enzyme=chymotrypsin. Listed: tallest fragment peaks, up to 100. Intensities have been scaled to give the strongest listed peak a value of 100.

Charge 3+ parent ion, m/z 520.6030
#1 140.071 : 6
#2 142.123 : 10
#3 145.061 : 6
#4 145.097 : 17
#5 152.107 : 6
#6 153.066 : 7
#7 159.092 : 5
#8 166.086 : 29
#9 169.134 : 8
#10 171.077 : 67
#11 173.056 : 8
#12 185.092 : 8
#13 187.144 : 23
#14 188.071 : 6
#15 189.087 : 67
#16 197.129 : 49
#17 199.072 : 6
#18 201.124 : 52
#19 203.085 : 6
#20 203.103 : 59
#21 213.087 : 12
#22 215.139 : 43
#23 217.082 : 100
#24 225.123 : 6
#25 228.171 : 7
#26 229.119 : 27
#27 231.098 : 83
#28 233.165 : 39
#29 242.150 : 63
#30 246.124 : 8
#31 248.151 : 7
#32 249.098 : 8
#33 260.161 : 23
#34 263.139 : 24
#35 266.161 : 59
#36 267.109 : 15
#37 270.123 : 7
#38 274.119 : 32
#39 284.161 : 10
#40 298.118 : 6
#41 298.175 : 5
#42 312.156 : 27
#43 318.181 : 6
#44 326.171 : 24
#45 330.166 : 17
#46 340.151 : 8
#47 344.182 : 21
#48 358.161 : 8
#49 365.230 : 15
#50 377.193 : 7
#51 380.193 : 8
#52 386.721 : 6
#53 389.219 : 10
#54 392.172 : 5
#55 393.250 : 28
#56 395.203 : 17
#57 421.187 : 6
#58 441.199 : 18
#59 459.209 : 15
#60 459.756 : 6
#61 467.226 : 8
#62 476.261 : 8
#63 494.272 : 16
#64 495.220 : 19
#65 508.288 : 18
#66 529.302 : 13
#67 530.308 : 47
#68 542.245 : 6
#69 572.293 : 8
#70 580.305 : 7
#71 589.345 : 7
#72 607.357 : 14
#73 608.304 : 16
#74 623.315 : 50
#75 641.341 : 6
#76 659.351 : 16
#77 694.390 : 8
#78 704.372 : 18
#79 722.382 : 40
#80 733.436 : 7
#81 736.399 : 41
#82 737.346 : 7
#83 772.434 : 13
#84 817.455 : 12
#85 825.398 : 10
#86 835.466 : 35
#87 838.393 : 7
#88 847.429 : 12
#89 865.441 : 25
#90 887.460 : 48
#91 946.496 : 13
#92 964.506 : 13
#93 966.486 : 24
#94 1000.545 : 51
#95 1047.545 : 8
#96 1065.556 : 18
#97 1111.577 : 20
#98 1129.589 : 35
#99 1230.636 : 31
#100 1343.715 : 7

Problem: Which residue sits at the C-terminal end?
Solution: That is phenylalanine (F).

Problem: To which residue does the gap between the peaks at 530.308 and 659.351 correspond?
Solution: Observed 129.043, residue mass 129.043, matched to glutamate (E).

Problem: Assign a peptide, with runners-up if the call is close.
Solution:
1) TDLTEIDLEHKVF: 99%

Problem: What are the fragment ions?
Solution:
b2+ 217.082
a2+ 189.087
y8+ 1000.545
y3++ 197.129
y7+ 887.460
y4+ 530.308
y9+ 1129.589
y10+ 1230.636
y1+ 166.086
y3+ 393.250
b3-H2O+ 312.156
internal LTE-H2O 326.171
internal LTE 344.182
y9-H2O+ 1111.577
internal DLEH 495.220
internal LEHK 508.288
b3+ 330.166
internal EHK 395.203
internal EHKV 494.272
y5+ 659.351
internal HKV 365.230
internal DLTE 459.209
y6+ 772.434
internal EID 358.161
internal LEH 380.193
internal EID-H2O 340.151
y11+ 1343.715
internal EHK-H2O 377.193
y6++ 386.721
b5-H2O+ 542.245
b2-H2O+ 199.072
y5-H2O+ 641.341